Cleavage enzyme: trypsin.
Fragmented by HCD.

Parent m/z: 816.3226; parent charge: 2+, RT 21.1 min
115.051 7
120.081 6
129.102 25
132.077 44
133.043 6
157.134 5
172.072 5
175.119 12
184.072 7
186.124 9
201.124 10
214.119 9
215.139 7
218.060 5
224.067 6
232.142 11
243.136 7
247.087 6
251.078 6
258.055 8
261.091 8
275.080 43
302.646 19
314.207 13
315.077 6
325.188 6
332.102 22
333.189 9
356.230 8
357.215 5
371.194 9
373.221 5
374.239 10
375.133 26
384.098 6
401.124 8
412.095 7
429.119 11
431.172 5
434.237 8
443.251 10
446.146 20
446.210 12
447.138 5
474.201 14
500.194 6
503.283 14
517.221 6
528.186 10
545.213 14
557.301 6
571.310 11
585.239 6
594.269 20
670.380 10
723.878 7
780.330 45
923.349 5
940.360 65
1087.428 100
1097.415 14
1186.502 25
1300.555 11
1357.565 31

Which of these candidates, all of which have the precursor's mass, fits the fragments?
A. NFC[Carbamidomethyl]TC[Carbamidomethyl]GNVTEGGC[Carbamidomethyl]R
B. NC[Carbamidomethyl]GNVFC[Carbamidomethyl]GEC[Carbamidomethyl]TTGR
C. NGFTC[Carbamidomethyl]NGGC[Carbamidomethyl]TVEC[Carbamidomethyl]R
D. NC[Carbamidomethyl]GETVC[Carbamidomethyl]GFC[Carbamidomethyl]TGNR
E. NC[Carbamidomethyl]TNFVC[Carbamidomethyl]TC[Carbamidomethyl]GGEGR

It's B: NC[Carbamidomethyl]GNVFC[Carbamidomethyl]GEC[Carbamidomethyl]TTGR.

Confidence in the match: near certain, 99%
Assignments: 1087.428 (y9), 940.360 (y8), 780.330 (y7), 275.080 (b2), 1357.565 (y12), 1186.502 (y10), 332.102 (b3), 446.146 (b4), 594.269 (y5), 545.213 (b5), 175.119 (y1), 1300.555 (y11), 429.119 (b4-NH3), 232.142 (y2), 528.186 (b5-NH3), 333.189 (y3), 186.124 (internal NV-CO), 214.119 (internal NV), 258.055 (b2-NH3), 434.237 (y4), 315.077 (b3-NH3), 585.239 (y10-NH3++), 247.087 (a2), 133.043 (immonium C(cam)), 120.081 (immonium F), 517.221 (a5), 172.072 (internal GN), 218.060 (internal C[Carbamidomethyl]G), 431.172 (internal C[Carbamidomethyl]GNV)